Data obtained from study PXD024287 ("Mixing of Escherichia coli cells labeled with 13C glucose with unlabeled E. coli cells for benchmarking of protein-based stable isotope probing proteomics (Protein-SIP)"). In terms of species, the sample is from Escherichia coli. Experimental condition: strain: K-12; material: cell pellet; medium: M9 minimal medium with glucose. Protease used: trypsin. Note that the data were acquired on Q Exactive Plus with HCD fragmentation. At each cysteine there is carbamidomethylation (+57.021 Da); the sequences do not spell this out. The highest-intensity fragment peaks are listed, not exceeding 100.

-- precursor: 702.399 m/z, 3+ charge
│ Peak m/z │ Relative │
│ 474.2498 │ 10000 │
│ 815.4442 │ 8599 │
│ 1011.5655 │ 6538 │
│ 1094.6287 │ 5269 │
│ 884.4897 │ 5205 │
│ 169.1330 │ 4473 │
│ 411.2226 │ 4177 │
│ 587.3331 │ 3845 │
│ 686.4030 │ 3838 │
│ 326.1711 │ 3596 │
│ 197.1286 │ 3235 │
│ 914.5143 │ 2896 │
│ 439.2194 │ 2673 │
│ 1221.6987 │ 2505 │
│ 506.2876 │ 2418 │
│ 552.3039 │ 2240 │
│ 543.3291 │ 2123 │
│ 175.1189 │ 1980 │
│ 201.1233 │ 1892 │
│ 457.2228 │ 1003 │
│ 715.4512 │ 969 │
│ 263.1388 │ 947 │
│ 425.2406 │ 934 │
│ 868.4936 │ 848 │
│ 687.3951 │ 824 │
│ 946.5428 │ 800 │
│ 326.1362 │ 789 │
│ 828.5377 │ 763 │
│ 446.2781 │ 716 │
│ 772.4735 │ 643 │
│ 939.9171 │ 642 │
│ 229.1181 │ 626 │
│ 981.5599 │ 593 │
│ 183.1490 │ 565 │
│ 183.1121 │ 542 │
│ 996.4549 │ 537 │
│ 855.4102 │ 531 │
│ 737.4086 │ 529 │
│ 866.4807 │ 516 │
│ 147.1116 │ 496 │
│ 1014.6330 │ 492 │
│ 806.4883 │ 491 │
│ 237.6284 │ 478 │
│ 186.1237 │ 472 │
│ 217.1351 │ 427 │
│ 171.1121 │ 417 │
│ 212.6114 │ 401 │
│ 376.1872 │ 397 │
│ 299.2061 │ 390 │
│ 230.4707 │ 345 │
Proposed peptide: [Gln->pyro-Glu]-QVDILGKFPLPVEVIPMAR (99%)
Modifications: cyclisation to pyroglutamate on the N-terminus
Molecular formula: C99H161N23O25S
Monoisotopic mass: 2104.1755 Da
Matched intensity: 83%
Stretches of unproven order: Q1-D3, G6-F8, P9-L10, P16-A18
Peaks accounted for: 169.1330 (internal PV-CO), 171.1121 (internal LG), 175.1189 (y1), 183.1121 (a2), 186.1237 (internal GK), 197.1286 (internal PV), 229.1181 (y4-NH3^2), 237.6284 (y4^2), 299.2061 (internal LGK), 326.1362 (b3), 326.1711 (internal PVE), 411.2226 (a4), 425.2406 (internal PVEV), 439.2194 (b4), 446.2781 (internal LGKF), 457.2228 (y4-NH3), 474.2498 (y4), 506.2876 (y9^2), 552.3039 (b5), 587.3331 (y5), 686.4030 (y6), 815.4442 (y7), 866.4807 (b8-H2O), 884.4897 (b8), 914.5143 (y8), 1011.5655 (y9), 1094.6287 (b10), 1221.6987 (y11)